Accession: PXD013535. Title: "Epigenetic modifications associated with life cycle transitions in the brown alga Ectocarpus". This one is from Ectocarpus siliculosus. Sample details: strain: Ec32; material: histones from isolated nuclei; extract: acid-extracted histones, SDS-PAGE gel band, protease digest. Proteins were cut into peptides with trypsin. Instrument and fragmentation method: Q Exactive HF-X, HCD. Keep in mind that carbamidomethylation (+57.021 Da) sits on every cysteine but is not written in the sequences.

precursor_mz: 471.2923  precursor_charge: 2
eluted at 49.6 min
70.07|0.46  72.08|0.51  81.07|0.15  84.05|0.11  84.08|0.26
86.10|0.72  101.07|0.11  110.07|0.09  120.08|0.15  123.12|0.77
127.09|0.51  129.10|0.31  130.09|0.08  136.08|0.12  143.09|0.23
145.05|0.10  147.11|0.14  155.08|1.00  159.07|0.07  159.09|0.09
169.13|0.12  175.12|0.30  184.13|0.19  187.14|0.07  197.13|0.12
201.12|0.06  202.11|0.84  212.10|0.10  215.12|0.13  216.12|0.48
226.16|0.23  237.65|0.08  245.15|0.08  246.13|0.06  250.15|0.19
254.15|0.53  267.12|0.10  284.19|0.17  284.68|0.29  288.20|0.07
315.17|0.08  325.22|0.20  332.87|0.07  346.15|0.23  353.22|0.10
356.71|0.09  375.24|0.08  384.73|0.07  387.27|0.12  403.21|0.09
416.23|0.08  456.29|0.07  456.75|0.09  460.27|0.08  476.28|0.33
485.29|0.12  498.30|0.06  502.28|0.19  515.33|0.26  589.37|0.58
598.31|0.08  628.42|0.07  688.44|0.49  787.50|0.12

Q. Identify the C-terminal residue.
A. Arginine (R).

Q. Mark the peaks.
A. y1 (175.12), y3 (375.24), y4 (476.28), y5 (589.37), y6 (688.44), y7 (787.50), b2 (155.08), b3 (254.15), b4 (353.22), a2 (127.09), a3 (226.16), a4 (325.22), internal PV-CO (169.13), internal PV (197.13), internal IS (201.12), imm. P (70.07), imm. V (72.08), imm. L/I (86.10)

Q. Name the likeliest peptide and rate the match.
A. GPVVLTISR
Reliability: near certain, 99%
Another precursor seems to contribute: RM[Oxidation]VVPNALQVIR/3 at m/z 471.28, with y2 (288.20), y3 (387.27), b3 (403.21), b4 (502.28), y4 (515.33), y5 (628.42)